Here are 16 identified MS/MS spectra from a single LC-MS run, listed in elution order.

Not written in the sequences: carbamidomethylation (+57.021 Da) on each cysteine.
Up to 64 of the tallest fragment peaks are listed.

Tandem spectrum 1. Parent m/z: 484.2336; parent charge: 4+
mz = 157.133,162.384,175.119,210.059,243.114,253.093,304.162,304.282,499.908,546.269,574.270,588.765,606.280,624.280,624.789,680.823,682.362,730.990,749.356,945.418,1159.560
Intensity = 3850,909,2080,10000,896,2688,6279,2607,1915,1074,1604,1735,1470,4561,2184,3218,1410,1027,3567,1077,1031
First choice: ALDHHLAESQEQRDER
Confidence: strong
Modified residues: none
Calculated monoisotopic mass: 1932.9038 Da
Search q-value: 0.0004
Interpreted peaks: y2 (304.162); y10^2+ (624.280); a2 (157.133); y12^2+ (749.356); y11^2+ (680.823); internal DH (253.093); y1 (175.119); y12^3+ (499.908); y9^2+ (588.765); b5 (574.270)

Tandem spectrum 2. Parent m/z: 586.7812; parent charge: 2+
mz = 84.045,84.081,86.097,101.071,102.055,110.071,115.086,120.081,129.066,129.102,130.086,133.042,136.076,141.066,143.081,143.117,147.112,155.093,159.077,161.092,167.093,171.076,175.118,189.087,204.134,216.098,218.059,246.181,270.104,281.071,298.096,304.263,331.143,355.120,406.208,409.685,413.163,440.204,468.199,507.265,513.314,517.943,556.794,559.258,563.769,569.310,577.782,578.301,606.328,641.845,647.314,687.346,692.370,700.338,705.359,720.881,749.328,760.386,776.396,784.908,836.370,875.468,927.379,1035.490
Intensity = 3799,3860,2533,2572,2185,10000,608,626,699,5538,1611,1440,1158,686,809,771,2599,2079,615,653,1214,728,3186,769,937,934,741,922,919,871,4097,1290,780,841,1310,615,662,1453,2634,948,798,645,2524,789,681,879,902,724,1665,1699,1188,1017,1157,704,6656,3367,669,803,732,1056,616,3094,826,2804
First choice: HCGLPTTCVK
Confidence: very strong
Modified residues: only the fixed ones
Calculated monoisotopic mass: 1171.5478 Da
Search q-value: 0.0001
Interpreted peaks: imm H (110.071); y6 (705.359); y1-H2O (129.102); b2 (298.096); imm K-NH3 (84.081); y8 (875.468); y9 (1035.490); b4 (468.199); y1 (147.112); imm L/I (86.097); y1-NH3 (130.086); a4 (440.204); imm C(cam) (133.042); y3 (406.208); y6-H2O (687.346); y4 (507.265); y2 (246.181); a2 (270.104); precursor-H2O^2+ (577.782); b3 (355.120); b8 (927.379); internal PTTCV (559.258); internal CGL (331.143); internal CG (218.059); b7-H2O (749.328)

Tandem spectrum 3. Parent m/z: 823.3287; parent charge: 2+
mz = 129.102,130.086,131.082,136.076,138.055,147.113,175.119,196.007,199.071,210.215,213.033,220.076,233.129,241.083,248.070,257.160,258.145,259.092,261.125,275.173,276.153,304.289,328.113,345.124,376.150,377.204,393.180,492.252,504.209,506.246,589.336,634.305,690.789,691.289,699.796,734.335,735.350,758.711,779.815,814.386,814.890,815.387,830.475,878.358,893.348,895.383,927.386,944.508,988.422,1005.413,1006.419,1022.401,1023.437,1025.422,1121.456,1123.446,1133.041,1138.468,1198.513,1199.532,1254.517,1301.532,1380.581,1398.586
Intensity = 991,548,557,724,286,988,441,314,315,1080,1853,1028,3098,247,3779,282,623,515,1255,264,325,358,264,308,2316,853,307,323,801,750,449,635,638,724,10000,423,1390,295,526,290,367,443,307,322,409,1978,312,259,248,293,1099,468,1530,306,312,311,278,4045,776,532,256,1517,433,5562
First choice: SCPYDQCTQETEK
Confidence: very strong
Modified residues: only the fixed ones
Calculated monoisotopic mass: 1644.6396 Da
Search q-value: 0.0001
Interpreted peaks: y11^2+ (699.796); y11 (1398.586); y9 (1138.468); b2 (248.070); internal PY-CO (233.129); internal PYD (376.150); y7 (895.383); y8 (1023.437); y10 (1301.532); y6 (735.350); internal PY (261.125); y8-NH3 (1006.419); a2 (220.076); y1-H2O (129.102); y1 (147.113); y3 (377.204); internal PYDQ (504.209); y4 (506.246); y11-NH3^2+ (691.289); imm Y (136.076); y11-H2O^2+ (690.789); y5 (634.305); y2-H2O (258.145); y1-NH3 (130.086); y12^2+ (779.815); y11-H2O (1380.581); y2 (276.153); y7-NH3 (878.358); b3 (345.124)

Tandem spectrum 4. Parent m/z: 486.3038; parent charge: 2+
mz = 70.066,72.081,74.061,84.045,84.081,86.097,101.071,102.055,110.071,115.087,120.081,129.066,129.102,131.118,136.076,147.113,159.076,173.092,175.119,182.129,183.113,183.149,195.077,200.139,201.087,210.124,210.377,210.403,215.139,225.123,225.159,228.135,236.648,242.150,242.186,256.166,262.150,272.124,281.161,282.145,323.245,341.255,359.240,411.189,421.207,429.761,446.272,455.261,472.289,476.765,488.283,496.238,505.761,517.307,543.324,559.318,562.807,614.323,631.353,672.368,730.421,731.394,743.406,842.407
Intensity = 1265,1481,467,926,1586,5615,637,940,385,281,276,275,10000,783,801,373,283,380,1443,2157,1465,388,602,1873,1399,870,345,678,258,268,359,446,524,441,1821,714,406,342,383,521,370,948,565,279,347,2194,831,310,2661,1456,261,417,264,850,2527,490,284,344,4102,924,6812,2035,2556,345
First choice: LKVNASLAR
Confidence: very strong
Modified residues: none
Calculated monoisotopic mass: 970.5924 Da
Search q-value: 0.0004
Interpreted peaks: y7 (730.421); imm L/I (86.097); y6 (631.353); y8^2+ (429.761); b2 (242.186); imm K-NH3 (84.081); imm V (72.081); y1 (175.119); b3 (341.255); y5 (517.307); y4 (446.272); y3 (359.240); b3-H2O (323.245); b2-NH3 (225.159); y6-NH3 (614.323)
Likely co-fragmented peptide: QVAEAPISR, 2+, precursor 485.77. Ions: b2 (228.135); y2 (262.150); y4 (472.289); y5 (543.324); y6 (672.368); y7 (743.406)

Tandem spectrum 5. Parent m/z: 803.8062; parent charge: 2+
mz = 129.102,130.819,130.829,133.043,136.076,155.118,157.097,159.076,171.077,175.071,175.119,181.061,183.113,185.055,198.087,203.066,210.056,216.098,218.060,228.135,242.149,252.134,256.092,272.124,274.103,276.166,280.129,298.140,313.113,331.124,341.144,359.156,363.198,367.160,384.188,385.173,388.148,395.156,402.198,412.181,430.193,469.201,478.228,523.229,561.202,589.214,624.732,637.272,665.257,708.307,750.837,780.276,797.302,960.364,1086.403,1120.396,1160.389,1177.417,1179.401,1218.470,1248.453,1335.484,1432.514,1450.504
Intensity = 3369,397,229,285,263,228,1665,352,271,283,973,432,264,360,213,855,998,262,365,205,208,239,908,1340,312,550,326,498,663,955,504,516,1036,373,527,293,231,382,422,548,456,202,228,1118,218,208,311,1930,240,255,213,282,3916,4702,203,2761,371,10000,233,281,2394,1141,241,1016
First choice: GVDSAGCYCNCSTR
Confidence: very strong
Modified residues: only the fixed ones
Calculated monoisotopic mass: 1605.5970 Da
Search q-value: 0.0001
Interpreted peaks: y9 (1177.417); y7 (960.364); y6 (797.302); a2 (129.102); y8 (1120.396); y10 (1248.453); y5 (637.272); b2 (157.097); b3 (272.124); y11 (1335.484); y4 (523.229); y3 (363.198); y12 (1450.504); y1 (175.119); internal DSAG (331.124); internal DSA-H2O (256.092); internal DS (203.066); y2 (276.166); b5-H2O (412.181); b4 (359.156); b4-H2O (341.144); b5 (430.193); a5 (402.198); y9-NH3 (1160.389); internal GC (218.060); internal DS-H2O (185.055); internal SA (159.076); internal DSA (274.103); y10^2+ (624.732); imm C(cam) (133.043); internal DS-CO (175.071); y6-NH3 (780.276); imm Y (136.076); internal SAG (216.098); internal SAG-H2O (198.087); y9^2+ (589.214); b6-H2O (469.201)

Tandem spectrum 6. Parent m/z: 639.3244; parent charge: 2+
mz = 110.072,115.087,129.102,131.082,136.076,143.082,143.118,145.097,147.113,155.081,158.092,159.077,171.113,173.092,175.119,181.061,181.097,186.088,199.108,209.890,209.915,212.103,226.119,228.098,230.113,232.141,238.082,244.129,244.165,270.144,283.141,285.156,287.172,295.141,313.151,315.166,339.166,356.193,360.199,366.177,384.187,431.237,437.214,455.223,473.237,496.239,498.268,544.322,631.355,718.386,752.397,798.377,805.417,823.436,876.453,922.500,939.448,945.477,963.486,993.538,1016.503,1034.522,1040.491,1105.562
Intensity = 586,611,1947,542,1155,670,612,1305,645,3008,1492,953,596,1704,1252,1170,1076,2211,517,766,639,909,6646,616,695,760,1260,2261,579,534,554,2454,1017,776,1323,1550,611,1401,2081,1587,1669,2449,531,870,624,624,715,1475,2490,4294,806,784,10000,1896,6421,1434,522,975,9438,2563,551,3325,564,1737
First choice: ATAASASSSLAGAGR
Confidence: very strong
Modified residues: none
Calculated monoisotopic mass: 1276.6371 Da
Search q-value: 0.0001
Interpreted peaks: y9 (805.417); y11 (963.486); b3-H2O (226.119); y10 (876.453); y8 (718.386); y12 (1034.522); b2-H2O (155.081); y7 (631.355); y5 (431.237); b3 (244.129); internal GAG (186.088); y4 (360.199); y13 (1105.562); b2 (173.092); b5-H2O (384.187); b4 (315.166); y1-NH3 (158.092); y6 (544.322); a2 (145.097); y1 (175.119); a4 (287.172); y11-H2O (945.477); internal AS (159.077); internal AAS-H2O (212.103); b6-H2O (455.223); y2 (232.141); internal AAS (230.113); internal AA (143.082); b6 (473.237); internal AA-CO (115.087); internal AS-CO (131.082)

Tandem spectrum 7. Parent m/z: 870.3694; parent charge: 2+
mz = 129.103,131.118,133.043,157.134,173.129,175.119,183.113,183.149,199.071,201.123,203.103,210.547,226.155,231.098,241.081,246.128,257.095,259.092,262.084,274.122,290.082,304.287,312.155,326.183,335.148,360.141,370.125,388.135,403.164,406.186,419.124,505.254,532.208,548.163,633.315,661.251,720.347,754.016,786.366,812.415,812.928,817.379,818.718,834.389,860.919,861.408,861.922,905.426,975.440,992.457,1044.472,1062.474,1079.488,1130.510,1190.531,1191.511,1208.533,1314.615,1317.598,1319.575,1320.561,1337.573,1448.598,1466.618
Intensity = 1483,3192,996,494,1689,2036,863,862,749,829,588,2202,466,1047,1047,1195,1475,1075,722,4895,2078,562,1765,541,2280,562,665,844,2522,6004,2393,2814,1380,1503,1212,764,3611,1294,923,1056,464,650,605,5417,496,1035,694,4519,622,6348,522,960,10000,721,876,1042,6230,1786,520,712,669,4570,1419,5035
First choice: LCEEESSANSQVACR
Confidence: very strong
Modified residues: only the fixed ones
Calculated monoisotopic mass: 1738.7250 Da
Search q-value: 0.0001
Interpreted peaks: y10 (1079.488); y9 (992.457); y11 (1208.533); y3 (406.186); y7 (834.389); y13 (1466.618); b2 (274.122); y12 (1337.573); y8 (905.426); y6 (720.347); y4 (505.254); b3 (403.164); internal CEE (419.124); y2 (335.148); internal CE (290.082); y1 (175.119); internal CEEE (548.163); y13-H2O (1448.598); b4 (532.208); y5 (633.315); a2 (246.128); internal EE (259.092); internal EE-CO (231.098); internal EE-H2O (241.081); y11-NH3 (1191.511); imm C(cam) (133.043); y11-H2O (1190.531); internal EEE (388.135); b5 (661.251); internal CE-CO (262.084); y12-H2O (1319.575); internal EEE-H2O (370.125); y9-NH3 (975.440)

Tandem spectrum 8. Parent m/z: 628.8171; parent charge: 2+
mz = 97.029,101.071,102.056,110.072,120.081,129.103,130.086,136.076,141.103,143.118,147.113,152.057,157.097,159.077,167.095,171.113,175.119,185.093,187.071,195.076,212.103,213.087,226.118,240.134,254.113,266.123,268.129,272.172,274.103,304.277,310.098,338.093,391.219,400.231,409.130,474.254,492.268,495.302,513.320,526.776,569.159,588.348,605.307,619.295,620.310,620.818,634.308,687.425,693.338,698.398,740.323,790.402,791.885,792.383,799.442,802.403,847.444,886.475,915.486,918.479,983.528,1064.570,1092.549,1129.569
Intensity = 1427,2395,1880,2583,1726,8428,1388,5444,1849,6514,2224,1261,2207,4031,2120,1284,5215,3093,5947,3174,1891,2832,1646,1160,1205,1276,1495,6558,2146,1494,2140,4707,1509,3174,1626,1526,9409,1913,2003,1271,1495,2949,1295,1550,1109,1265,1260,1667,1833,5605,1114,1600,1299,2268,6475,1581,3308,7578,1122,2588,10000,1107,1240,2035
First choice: DASPSTANLQPR
Confidence: very strong
Modified residues: none
Calculated monoisotopic mass: 1255.6157 Da
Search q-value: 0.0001
Interpreted peaks: y9 (983.528); y9^2+ (492.268); y8 (886.475); y2 (272.172); y7 (799.442); b2 (187.071); y6 (698.398); y1 (175.119); a2 (159.077); y3 (400.231); internal SP (185.093); imm Q (101.071); internal SP-CO (157.097); b3 (274.103); y4 (513.320); y4-H2O (495.302); internal QP (226.118); y7-H2O^2+ (391.219); y10-H2O^2+ (526.776)

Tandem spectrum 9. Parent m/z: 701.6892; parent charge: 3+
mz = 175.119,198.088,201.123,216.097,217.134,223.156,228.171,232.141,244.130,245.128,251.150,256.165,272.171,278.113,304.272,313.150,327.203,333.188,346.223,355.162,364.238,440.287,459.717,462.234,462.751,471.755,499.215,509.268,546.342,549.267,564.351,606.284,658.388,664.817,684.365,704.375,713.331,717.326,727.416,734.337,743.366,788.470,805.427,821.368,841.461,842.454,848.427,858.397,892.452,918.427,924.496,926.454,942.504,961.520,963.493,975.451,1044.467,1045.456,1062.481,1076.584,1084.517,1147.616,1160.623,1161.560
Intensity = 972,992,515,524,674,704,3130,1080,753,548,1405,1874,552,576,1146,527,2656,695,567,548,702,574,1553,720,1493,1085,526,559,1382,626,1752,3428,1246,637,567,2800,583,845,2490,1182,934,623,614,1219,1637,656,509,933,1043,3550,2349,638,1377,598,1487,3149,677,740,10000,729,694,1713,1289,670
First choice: HLISLYNTVSGPSQGSETGR
Confidence: very strong
Modified residues: none
Calculated monoisotopic mass: 2102.0392 Da
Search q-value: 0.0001
Interpreted peaks: y11 (1062.481); y9 (918.427); y6 (606.284); y10 (975.451); b6 (727.416); b8-H2O (924.496); b5 (564.351); b7 (841.461); y9^2+ (459.717); b8-H2O^2+ (462.751); b2 (251.150); b5-H2O (546.342); b8 (942.504); y8 (821.368); y7 (734.337); b8^2+ (471.755); y2 (232.141); internal NT-H2O (198.088); y1 (175.119); internal VSG (244.130); y11-NH3 (1045.456); y4 (462.234); a2 (223.156); b3 (364.238); y3 (333.188); y11-H2O (1044.467); b4-H2O^2+ (217.134); y12 (1161.560); y5 (549.267); internal YN (278.113); b3-H2O (346.223); internal PSQ (313.150); internal NT (216.097); internal IS (201.123)

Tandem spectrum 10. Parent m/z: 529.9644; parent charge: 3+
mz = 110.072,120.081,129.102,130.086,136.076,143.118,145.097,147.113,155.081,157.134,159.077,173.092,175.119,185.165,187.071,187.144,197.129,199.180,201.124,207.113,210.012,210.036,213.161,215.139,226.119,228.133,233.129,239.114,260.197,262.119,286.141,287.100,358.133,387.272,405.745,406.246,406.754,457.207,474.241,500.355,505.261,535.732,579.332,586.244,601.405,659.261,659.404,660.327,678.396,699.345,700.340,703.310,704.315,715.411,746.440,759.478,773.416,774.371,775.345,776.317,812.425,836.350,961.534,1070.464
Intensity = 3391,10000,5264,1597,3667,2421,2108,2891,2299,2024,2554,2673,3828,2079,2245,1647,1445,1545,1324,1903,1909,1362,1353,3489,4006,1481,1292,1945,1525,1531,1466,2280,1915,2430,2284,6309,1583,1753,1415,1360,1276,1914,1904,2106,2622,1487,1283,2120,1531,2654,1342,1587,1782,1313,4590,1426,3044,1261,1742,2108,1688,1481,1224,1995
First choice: ATAIGVNSQSAQSILK
Confidence: strong
Modified residues: none
Calculated monoisotopic mass: 1586.8628 Da
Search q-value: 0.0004
Interpreted peaks: y1-H2O (129.102); y7 (746.440); b3-H2O (226.119); y1 (147.113); b2 (173.092); b2-H2O (155.081); a2 (145.097); y3^2+ (187.144); y1-NH3 (130.086); y2 (260.197); y6 (659.404); y9 (961.534)

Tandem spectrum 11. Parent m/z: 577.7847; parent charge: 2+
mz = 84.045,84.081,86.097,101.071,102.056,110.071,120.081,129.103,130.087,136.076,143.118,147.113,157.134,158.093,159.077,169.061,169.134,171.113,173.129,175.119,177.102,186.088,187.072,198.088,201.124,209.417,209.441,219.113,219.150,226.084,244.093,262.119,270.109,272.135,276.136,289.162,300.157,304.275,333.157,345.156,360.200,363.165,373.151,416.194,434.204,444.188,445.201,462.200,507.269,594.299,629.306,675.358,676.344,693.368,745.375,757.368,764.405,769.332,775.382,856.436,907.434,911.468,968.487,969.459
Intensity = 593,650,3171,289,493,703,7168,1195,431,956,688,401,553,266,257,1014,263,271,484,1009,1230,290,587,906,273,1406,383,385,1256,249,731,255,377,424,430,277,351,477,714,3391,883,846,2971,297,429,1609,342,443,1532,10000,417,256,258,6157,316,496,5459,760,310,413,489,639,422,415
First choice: EGGFAVSFANR
Confidence: very strong
Modified residues: none
Calculated monoisotopic mass: 1153.5516 Da
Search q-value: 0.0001
Interpreted peaks: y5 (594.299); imm F (120.081); y6 (693.368); y7 (764.405); b4-H2O (373.151); b5-H2O (444.188); y4 (507.269); b2-H2O (169.061); y1 (175.119); y3 (360.200); b3 (244.093); internal FAN (333.157); internal AV-CO (143.118); y8 (911.468); imm E-H2O (84.045); b2 (187.072); a1 (102.056); b5 (462.200); internal GFA (276.136); a5 (434.204); y2-NH3 (272.135); y9 (968.487); internal FA (219.113); internal AN (186.088); y2 (289.162); internal AV (171.113); y1-NH3 (158.093); y6-NH3 (676.344); a2 (159.077); y6-H2O (675.358); internal GGF (262.119); b3-H2O (226.084)

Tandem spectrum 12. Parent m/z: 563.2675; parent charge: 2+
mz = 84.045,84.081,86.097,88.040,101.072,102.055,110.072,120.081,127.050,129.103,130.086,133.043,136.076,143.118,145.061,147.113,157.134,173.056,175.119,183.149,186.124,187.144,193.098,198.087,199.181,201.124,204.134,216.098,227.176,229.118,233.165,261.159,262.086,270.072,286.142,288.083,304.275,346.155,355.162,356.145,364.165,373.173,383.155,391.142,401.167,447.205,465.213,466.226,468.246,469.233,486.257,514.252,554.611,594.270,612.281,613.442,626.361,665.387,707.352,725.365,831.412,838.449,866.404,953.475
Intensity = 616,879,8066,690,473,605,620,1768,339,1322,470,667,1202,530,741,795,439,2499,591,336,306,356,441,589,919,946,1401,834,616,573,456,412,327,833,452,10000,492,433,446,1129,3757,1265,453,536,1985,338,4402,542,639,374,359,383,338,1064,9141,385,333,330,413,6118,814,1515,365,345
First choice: DGDLLFTCGK
Confidence: very strong
Modified residues: only the fixed ones
Calculated monoisotopic mass: 1124.5172 Da
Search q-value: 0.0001
Interpreted peaks: b3 (288.083); y5 (612.281); imm L/I (86.097); y6 (725.365); y4 (465.213); y3 (364.165); b2 (173.056); b4 (401.167); imm F (120.081); y7 (838.449); y2 (204.134); y1-H2O (129.103); a4 (373.173); y5-H2O (594.270); internal DL-CO (201.124); internal LL-CO (199.181); imm K-NH3 (84.081); b3-H2O (270.072); y1 (147.113); a2 (145.061); a1 (88.040); imm C(cam) (133.043); internal LL (227.176); internal DL (229.118); y1-NH3 (130.086); internal LF-CO (233.165); b4-H2O (383.155); internal GDL (286.142); y3-H2O (346.155); y6-H2O (707.352); internal LF (261.159); b5 (514.252); a5 (486.257); y8 (953.475); y4-H2O (447.205); internal TC (262.086); y2-H2O (186.124)

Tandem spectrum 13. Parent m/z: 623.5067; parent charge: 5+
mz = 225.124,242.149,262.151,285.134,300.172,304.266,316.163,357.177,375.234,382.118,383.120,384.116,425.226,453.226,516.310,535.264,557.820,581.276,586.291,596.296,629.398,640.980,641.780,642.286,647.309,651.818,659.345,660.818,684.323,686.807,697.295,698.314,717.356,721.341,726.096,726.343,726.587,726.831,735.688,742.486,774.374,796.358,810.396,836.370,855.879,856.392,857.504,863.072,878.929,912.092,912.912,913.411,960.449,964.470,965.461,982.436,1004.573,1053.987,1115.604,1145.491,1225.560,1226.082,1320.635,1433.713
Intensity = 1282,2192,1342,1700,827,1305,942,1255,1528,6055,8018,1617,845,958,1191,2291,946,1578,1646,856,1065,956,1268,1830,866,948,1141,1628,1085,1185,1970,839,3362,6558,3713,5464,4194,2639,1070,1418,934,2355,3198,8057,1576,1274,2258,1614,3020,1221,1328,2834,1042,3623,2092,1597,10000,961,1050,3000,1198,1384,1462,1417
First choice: IVPAFHEDVWYHWLENIKDWCISR
Confidence: very strong
Modified residues: only the fixed ones
Calculated monoisotopic mass: 3112.5018 Da
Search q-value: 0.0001
Interpreted peaks: y6 (836.370); y5 (721.341); y7 (964.470); y11^2+ (717.356); y12^2+ (810.396); y13^2+ (878.929); y4 (535.264); internal PAFHED (697.295); y13^3+ (586.291); y10^2+ (660.818); y3 (375.234); y10 (1320.635); y11 (1433.713); y2 (262.151); internal LEN (357.177); y16^3+ (735.688); y14^2+ (960.449); internal PAFH (453.226); y10-H2O^2+ (651.818); internal PAF (316.163); y9^2+ (596.296)

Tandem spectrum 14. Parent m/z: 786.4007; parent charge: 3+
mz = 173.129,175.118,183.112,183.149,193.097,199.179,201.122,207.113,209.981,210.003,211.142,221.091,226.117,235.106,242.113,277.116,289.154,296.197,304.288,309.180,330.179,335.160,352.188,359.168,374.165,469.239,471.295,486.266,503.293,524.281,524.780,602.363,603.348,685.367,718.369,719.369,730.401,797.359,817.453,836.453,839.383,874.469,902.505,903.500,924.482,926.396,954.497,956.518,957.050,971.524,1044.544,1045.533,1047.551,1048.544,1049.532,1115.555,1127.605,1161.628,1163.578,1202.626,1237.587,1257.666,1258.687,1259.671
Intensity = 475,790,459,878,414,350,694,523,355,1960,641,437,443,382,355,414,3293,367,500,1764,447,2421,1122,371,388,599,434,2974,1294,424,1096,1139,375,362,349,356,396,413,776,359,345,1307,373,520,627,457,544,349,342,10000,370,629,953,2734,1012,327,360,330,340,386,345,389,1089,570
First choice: AYWTQFEFLSIPGSQVSLQR
Confidence: strong
Modified residues: none
Calculated monoisotopic mass: 2356.1852 Da
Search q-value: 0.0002
Interpreted peaks: y9 (971.524); y9^2+ (486.266); y8 (874.469); y4 (503.293); y5 (602.363); y1 (175.118); y7 (817.453); internal PGSQV (469.239); y9-NH3 (954.497); a2 (207.113); b7 (926.396); b6 (797.359); b2 (235.106); internal PGS (242.113)

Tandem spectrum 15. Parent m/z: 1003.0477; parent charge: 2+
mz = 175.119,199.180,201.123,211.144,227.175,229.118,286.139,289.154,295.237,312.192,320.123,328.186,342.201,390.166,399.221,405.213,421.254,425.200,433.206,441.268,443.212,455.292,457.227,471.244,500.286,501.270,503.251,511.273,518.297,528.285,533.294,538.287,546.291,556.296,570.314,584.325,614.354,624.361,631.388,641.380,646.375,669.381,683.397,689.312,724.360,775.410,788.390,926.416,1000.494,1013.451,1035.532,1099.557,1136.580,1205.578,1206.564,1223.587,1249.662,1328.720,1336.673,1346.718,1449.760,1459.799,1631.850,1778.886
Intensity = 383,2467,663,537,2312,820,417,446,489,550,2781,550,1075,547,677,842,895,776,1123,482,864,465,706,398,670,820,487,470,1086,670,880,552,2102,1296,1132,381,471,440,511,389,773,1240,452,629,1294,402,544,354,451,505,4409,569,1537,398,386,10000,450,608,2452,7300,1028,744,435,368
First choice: LIFGDLPLTPYELGEVTK
Confidence: very strong
Modified residues: none
Calculated monoisotopic mass: 2004.0819 Da
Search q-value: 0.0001
Interpreted peaks: y12 (1346.718); y9 (1035.532); internal FGD (320.123); a2 (199.180); b2 (227.175); b5 (546.291); y10 (1136.580); internal IFGD (433.206); a5 (518.297); y5 (533.294); y6 (646.375); y13 (1459.799); internal LGEV (399.221); b5-H2O (528.285); internal PYELGE (689.312); internal PLT (312.192); internal PYE (390.166); internal PYEL (503.251); y11 (1249.662); y15 (1631.850); internal GDL (286.139); y7 (775.410)
Likely co-fragmented peptide: EVVDLLLPLSSDSTDFVR, 2+, precursor 1003.03. Ions: y1 (175.119); b2 (229.118); b3 (328.186); y3 (421.254); b4 (443.212); b5 (556.296); b6 (669.381); y6 (724.360); y8 (926.416); y9 (1013.451); y11 (1223.587); y12 (1336.673); y13 (1449.760)

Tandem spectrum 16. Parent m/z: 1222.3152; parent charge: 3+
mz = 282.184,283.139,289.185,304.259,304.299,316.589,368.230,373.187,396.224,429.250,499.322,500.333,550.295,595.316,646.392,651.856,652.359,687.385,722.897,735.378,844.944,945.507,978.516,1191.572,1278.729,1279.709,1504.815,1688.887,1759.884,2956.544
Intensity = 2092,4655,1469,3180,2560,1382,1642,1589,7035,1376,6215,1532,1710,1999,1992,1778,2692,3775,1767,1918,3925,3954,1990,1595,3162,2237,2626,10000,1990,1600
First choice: NPAIPQNPLPFIAASTCLAPSPEPFQFLFPLAAK
Confidence: strong
Modified residues: only the fixed ones
Calculated monoisotopic mass: 3663.9163 Da
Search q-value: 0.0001
Interpreted peaks: y15 (1688.887); b4 (396.224); y5 (499.322); b3 (283.139); b9 (945.507); y15^2+ (844.944); y11 (1278.729); y13 (1504.815); y6 (646.392); b7 (735.378); internal PQNPL (550.295); a4 (368.230); internal PFQ (373.187); y3 (289.185); internal PFIA (429.250)

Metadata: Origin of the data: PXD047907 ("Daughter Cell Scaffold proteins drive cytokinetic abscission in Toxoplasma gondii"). The biological material was derived from Toxoplasma gondii GT1. Tachyzoite lysates immunoprecipitated with anti-HA (Protein A beads); inputs urea/trypsin digested, IPs digested with iST kit (Trypsin/LysC); nanoLC C18 90 min gradient on Q Exactive HF, DDA top20 HCD. Experimental condition: material: tachyzoites. Peptides were generated by digestion with trypsin.